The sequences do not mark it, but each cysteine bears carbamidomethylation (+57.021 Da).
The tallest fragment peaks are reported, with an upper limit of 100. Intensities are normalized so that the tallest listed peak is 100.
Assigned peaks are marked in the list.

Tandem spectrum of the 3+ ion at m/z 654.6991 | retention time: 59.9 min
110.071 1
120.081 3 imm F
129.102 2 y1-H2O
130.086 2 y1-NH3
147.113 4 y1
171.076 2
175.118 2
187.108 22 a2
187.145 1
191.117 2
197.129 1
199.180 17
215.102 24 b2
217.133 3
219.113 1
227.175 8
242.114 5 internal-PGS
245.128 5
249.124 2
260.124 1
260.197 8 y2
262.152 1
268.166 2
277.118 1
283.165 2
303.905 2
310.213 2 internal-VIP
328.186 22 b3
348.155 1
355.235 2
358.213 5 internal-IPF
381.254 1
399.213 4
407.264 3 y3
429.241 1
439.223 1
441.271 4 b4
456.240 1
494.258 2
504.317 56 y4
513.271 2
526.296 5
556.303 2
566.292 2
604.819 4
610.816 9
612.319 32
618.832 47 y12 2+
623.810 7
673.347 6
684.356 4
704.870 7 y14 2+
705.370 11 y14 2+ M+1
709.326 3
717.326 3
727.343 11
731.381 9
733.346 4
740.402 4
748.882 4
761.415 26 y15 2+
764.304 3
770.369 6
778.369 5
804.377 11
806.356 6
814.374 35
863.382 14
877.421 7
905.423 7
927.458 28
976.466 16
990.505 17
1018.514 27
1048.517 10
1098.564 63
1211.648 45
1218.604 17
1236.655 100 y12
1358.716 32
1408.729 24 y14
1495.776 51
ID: DVLIITAPGSGAEVIPFLK + a sodium ion in place of a proton (+21.982 Da) (site open)
Assignment confidence: probable
Observed mass: 1961.075 Da

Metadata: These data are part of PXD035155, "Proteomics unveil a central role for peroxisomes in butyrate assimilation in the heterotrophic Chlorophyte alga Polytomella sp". Taxon: Polytomella sp. SAG 198.80. The sample: strain: SAG 198.80; material: cells; medium: HAP medium with acetate (1 gC/L); time: exponential growth phase. The peptides result from digestion with trypsin. Instrument used: Q Exactive HF.